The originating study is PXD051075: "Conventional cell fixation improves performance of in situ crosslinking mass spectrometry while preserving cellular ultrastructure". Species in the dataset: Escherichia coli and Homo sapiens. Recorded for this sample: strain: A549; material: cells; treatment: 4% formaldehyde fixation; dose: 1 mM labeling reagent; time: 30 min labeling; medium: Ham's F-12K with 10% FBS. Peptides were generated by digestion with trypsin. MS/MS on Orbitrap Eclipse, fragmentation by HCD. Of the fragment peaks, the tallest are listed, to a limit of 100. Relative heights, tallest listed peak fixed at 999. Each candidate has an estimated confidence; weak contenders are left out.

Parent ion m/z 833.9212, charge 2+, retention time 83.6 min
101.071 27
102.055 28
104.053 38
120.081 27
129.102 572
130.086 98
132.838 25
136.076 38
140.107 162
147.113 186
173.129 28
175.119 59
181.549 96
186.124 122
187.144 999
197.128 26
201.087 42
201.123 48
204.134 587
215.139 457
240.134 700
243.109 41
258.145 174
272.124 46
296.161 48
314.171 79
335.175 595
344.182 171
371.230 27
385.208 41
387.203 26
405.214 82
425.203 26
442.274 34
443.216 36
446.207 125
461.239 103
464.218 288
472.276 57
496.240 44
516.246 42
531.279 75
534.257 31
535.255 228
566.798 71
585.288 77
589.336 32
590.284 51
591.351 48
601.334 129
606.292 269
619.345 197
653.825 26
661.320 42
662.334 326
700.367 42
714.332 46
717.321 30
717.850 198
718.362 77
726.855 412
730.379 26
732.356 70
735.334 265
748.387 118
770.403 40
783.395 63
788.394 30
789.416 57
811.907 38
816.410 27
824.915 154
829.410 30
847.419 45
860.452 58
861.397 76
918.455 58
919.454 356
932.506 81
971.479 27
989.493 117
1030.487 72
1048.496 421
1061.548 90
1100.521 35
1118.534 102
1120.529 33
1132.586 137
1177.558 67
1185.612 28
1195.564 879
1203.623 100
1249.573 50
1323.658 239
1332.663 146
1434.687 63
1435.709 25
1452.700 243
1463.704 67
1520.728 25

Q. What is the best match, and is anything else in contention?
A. TIEKFEK[Propionyl]EAAEMGK, probability 0.90

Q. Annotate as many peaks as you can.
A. 102.055 -> imm. E | 104.053 -> imm. M | 120.081 -> imm. F | 129.102 -> y1-H2O | 130.086 -> y1-NH3 | 147.113 -> y1 | 186.124 -> y2-H2O | 187.144 -> a2 | 197.128 -> b2-H2O | 201.087 -> int EA | 204.134 -> y2 | 215.139 -> b2 | 240.134 -> int EK-H2O | 258.145 -> int EK | 272.124 -> int EAA | 296.161 -> int EK[Propionyl]-H2O | 314.171 -> int EK[Propionyl] | 335.175 -> y3 | 344.182 -> b3 | 371.230 -> int IEK | 385.208 -> int K[Propionyl]EA | 387.203 -> int EKF-H2O | 405.214 -> int EKF | 425.203 -> int EK[Propionyl]E-H2O | 443.216 -> int EK[Propionyl]E | 446.207 -> y4-H2O | 461.239 -> int FEK[Propionyl] | 464.218 -> y4 | 472.276 -> b4 | 531.279 -> b8²⁺ | 534.257 -> int EKFE | 535.255 -> y5 | 566.798 -> b9²⁺ | 589.336 -> int KFEK[Propionyl] | 590.284 -> int FEK[Propionyl]E | 591.351 -> a5 | 601.334 -> b5-H2O | 606.292 -> y6 | 619.345 -> b5 | 653.825 -> y11-NH3²⁺ | 662.334 -> y11²⁺ | 717.321 -> y7-H2O | 717.850 -> y12-H2O²⁺ | 726.855 -> y12²⁺ | 730.379 -> b6-H2O | 732.356 -> b12²⁺ | 735.334 -> y7 | 748.387 -> b6 | 783.395 -> y13²⁺ | 824.915 -> p-H2O²⁺ | 919.454 -> y8 | 932.506 -> b7 | 1030.487 -> y9-H2O | 1048.496 -> y9 | 1061.548 -> b8 | 1132.586 -> b9 | 1177.558 -> y10-H2O | 1185.612 -> b10-H2O | 1195.564 -> y10 | 1203.623 -> b10 | 1323.658 -> y11 | 1332.663 -> b11 | 1434.687 -> y12-H2O | 1435.709 -> a12 | 1452.700 -> y12 | 1463.704 -> b12 | 1520.728 -> b13

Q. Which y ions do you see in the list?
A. y1, y2, y3, y4, y5, y6, y7, y8, y9, y10, y11, y12 and y13.

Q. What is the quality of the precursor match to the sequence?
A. Taking 833.9215 as the calculated m/z, the error equals -0.3 ppm.

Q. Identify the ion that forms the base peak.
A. The m/z 187.144 peak is a2, meaning the first 2 residues (TI), charge 1+, minus CO.

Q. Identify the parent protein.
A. Elongation factor 1-alpha 1 (EEF1A1, P68104, Homo sapiens), residues 38 to 51 (other genes whose proteins hold it: 2).